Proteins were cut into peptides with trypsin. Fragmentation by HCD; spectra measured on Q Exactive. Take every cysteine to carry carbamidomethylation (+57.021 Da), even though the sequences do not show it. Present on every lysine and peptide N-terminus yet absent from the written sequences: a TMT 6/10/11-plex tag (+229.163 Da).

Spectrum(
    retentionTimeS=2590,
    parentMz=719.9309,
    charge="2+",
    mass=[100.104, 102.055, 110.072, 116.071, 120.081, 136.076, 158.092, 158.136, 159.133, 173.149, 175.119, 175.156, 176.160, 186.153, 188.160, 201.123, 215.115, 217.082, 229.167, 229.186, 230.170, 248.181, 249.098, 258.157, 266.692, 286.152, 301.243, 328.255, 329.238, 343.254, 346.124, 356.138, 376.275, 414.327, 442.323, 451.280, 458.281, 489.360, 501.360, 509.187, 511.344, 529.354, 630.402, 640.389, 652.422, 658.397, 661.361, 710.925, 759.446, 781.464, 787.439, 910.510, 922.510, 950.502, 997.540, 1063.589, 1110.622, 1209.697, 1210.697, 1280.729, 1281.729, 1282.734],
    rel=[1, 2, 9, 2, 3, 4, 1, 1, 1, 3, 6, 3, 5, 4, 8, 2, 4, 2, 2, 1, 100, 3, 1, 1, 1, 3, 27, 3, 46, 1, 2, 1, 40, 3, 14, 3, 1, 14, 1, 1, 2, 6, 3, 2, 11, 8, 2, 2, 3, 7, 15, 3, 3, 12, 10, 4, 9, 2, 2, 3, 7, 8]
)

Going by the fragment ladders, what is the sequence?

For the precursor at m/z 719.9309 in charge state 2+, the neutral mass is 1437.847 Da.

y ladder, read from the C-terminal end, beginning with water plus a proton (19.018):
y1 376.275: +357.257 = K(+229.16)
y2 489.360: +113.085 = L/I
y3 652.422: +163.062 = Y
y4 781.464: +129.042 = E
y5 910.510: +129.046 = E
y6 997.540: +87.030 = S
y7 1110.622: +113.082 = L/I
Interval from the last y ion to the full peptide (MH+): 328.23 = V with the terminal +229.16

b series, reading in from the N-terminus, initial value a proton (1.007):
b1 329.238: +328.231 = V with the terminal +229.16
b2 442.323: +113.085 = L/I
b3 529.354: +87.031 = S
b4 658.397: +129.043 = E
b5 787.439: +129.042 = E
b6 950.502: +163.063 = Y
b7 1063.589: +113.087 = L/I
Whole peptide (MH+, less water) minus the last b ion: 357.25 = K(+229.16)

Spectrum assigned to VISEEYIK (calc. 1437.848 Da). These steps cannot tell L from I.

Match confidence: almost certain
Assignments: 376.275 (y(1)) | 489.360 (y(2)) | 652.422 (y(3)) | 781.464 (y(4)) | 910.510 (y(5)) | 997.540 (y(6)) | 1110.622 (y(7)) | 329.238 (b(1)) | 442.323 (b(2)) | 529.354 (b(3)) | 658.397 (b(4)) | 787.439 (b(5)) | 950.502 (b(6)) | 1063.589 (b(7)) | 511.344 (b(3)-18) | 640.389 (b(4)-18) | 301.243 (a(1)) | 414.327 (a(2)) | 501.360 (a(3)) | 630.402 (a(4)) | 759.446 (a(5)) | 922.510 (a(6)) | 710.925 (parent-18^2) | 201.123 (internal-IS) | 217.082 (internal-SE) | 346.124 (internal-SEE) | 509.187 (internal-SEEY) | 102.055 (imm. E) | 136.076 (imm. Y) | 230.170 (tag ion)